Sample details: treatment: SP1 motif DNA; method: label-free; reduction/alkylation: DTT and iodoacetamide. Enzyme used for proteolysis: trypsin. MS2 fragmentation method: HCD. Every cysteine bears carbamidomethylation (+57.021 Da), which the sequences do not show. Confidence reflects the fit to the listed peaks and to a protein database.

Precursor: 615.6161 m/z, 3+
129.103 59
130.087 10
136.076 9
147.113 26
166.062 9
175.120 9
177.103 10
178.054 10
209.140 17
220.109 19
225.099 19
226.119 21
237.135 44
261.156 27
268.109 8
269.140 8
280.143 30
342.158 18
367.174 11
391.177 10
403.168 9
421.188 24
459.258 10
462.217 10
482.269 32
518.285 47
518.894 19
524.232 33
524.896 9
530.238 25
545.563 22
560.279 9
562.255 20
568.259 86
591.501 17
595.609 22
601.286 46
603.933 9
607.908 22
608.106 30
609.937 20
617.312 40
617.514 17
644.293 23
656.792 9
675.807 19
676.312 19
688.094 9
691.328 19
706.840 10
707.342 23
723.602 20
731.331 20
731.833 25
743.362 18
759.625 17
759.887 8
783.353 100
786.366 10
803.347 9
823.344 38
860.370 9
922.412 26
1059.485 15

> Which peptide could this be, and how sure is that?
(carb)-VHSQGPHHVCELCNK [very high]

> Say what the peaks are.
  783.353 y13^2
  568.259 y14^3
  129.103 y1-H2O
  823.344 y6
  280.143 b2
  261.156 y2
  147.113 y1
  922.412 y7
  530.238 y8^2
  731.833 y12-NH3^2 iso1
  421.188 y3
  731.331 y12-NH3^2
  609.937 precursor-NH3^3
  676.312 y11^2 iso1
  675.807 y11^2
  1059.485 y8
  367.174 b3
  130.087 y1-NH3
  786.366 b7
  462.217 b8^2
  403.168 y6-H2O^2